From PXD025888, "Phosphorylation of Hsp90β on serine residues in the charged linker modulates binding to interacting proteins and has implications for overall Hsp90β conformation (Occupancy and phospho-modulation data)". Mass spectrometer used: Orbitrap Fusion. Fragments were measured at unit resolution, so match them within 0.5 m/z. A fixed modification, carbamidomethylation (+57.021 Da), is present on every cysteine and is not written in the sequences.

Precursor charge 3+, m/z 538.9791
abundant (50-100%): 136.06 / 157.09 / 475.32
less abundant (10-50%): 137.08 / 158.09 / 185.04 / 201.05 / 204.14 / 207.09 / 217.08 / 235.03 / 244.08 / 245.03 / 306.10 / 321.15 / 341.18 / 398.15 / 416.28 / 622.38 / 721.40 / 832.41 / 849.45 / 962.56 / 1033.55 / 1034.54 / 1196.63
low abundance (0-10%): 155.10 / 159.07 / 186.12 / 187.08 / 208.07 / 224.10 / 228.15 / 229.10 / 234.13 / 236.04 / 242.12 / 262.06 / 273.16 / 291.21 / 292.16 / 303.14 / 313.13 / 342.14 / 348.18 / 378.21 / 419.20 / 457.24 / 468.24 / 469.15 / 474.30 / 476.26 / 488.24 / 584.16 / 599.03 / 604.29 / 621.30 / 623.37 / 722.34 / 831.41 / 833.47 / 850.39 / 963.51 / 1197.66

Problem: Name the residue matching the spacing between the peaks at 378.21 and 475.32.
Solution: The spacing of 97.11 matches proline (P), whose residue mass is 97.05.

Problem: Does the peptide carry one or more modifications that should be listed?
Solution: Yes, this peptide carries a heavy SILAC label on K13 and a heavy SILAC label on K14.

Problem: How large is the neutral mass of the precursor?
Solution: 1613.915 Da, where the mass equals 3 times (m/z − 1.00728).

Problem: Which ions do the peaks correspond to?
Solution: 155.10 -> y1+ +K[Label:13C(6)15N(2)], 291.21 -> y2+ +K[Label:13C(6)15N(2)], 378.21 -> y3+ +S, 475.32 -> y4+ +P, 622.38 -> y5+ +F, 721.40 -> y6+ +V, 849.45 -> y7+ +Q, 962.56 -> y8+ +L, 1033.55 -> y9+ +A, 1196.63 -> y10+ +Y, 599.03 -> y10++, 185.04 -> b2+ +AI, 348.18 -> b3+ +Y, 419.20 -> b4+ +A, 273.16 -> y2-H2O+, 457.24 -> y4-H2O+, 604.29 -> y5-H2O+, 831.41 -> y7-H2O+, 832.41 -> y7-NH3+, 416.28 -> y7-H2O++, 488.24 -> b9-H2O++, 157.09 -> a2+, 136.06 -> Imm-Y, 476.26 -> y4+ M+1, 623.37 -> y5+ M+1, 722.34 -> y6+ M+1, 833.47 -> y7-NH3+ M+1, 850.39 -> y7+ M+1, 963.51 -> y8+ M+1, 1034.54 -> y9+ M+1, 1197.66 -> y10+ M+1

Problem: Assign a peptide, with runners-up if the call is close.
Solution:
#1 AIYAYALQVFPSK[Label:13C(6)15N(2)]K[Label:13C(6)15N(2)] - near certain

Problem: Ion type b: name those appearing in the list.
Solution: b2, b3 and b4.

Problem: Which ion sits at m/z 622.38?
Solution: m/z 622.38 corresponds to y5+, i.e. the last 5 residues (FPSKK), charge 1+.